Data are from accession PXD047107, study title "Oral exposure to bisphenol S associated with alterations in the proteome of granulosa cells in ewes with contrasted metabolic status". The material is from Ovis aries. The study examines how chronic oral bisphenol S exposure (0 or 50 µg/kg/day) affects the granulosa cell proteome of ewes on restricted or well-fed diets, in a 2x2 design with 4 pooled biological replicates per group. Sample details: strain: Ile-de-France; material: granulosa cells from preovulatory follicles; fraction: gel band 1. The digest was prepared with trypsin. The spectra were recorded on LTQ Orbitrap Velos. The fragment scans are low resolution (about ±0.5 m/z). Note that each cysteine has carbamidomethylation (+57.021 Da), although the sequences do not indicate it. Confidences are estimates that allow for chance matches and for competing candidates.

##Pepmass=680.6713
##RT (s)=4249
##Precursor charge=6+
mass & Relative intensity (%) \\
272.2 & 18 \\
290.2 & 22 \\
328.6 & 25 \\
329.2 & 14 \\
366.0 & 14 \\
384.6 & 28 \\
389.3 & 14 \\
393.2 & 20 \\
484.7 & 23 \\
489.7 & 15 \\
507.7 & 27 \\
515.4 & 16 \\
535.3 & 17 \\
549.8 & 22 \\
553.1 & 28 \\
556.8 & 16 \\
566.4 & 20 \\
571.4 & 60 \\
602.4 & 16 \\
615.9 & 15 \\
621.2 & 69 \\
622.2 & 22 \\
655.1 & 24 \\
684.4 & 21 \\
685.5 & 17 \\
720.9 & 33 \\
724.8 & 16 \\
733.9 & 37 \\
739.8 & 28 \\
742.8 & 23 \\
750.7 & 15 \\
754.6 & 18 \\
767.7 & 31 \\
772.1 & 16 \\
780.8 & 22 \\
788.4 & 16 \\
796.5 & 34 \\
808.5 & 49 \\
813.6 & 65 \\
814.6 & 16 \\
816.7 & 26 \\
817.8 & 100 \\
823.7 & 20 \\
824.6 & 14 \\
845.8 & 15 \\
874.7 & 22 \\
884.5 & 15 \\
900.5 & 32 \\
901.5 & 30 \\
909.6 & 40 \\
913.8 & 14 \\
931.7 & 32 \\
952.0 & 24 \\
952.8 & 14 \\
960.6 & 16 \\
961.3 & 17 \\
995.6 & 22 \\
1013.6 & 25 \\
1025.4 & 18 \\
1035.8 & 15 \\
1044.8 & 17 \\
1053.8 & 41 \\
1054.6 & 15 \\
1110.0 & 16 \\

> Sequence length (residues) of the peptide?
35 residues in total.

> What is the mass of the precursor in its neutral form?
Applying (m/z − 1.00728) × 6 yields 4077.984 Da.

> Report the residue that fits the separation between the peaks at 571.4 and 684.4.
A difference of 113.0 is observed; it matches leucine or isoleucine (L/I), residue mass 113.1.

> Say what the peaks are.
290.2 = y2, 566.4 = y4, 808.5 = y6, 909.6 = y7, 720.9 = y18+++, 571.4 = b5, 684.4 = b6, 813.6 = b7, 900.5 = b8, 1013.6 = b9, 874.7 = b15++, 960.6 = b17++, 1025.4 = b18++, 1053.8 = b19++, 272.2 = y2-H2O, 796.5 = b7-NH3, 995.6 = b9-H2O, 814.6 = b7 M+1

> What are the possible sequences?
1) FAHTNIESLVNKYDDDGEGITLFRPSHLTNKFEDR [secure, 99%]